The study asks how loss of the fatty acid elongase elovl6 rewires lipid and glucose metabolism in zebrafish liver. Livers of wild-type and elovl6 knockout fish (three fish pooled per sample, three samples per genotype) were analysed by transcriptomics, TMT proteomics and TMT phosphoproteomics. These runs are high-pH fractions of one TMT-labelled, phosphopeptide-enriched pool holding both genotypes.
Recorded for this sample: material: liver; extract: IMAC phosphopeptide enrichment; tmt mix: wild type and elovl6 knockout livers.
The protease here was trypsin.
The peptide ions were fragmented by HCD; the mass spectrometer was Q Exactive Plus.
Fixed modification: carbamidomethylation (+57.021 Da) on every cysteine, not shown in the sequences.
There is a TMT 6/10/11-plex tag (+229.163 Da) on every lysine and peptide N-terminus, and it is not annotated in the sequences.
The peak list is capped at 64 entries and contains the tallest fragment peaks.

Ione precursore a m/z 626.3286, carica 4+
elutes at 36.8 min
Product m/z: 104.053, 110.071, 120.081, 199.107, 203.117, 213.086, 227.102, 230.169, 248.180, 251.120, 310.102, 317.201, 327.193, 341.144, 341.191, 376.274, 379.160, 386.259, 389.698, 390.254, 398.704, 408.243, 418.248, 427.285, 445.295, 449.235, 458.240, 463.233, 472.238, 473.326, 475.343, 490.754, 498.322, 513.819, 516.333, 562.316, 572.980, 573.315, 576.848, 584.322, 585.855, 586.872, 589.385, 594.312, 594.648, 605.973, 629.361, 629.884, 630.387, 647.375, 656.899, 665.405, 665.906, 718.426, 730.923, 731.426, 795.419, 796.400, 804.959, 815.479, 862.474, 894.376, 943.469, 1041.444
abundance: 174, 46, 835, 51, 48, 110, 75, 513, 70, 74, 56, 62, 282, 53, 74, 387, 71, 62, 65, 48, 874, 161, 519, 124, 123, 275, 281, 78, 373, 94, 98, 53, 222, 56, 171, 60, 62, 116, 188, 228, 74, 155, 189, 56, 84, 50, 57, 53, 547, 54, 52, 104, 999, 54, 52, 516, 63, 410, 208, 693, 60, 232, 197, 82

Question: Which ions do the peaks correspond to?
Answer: 376.274 y1+ +K, 475.343 y2+ +V, 589.385 y3+ +N, 718.426 y4+ +E, 815.479 y5+ +P, 408.243 y5++, 586.872 y6++ +K, 630.387 y7++ +S, 665.906 y8++ +A, 731.426 y9++ +M, 804.959 y10++ +F, 862.474 y11++ +D, 317.201 b1+ +S, 418.248 b2+ +T, 894.376 b6+, 1041.444 b7+ +F, 656.899 y8-H2O++, 584.322 b4-H3PO4+, 796.400 b6-H3PO4+, 943.469 b7-H3PO4+, 795.419 b11-H3PO4++, 390.254 a2+, 199.107 int(TP), 213.086 int(PD), 227.102 int(PE), 341.144 int(PEN), 427.285 int(SK-H2O), 445.295 int(SK), 498.322 int(ASK-H2O), 516.333 int(ASK), 647.375 int(MASK), 104.053 imm M, 120.081 imm F, 230.169 intact tag

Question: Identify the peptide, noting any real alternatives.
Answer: STPS(ph)PDFMASKPENVK
Posterior probability: 0.98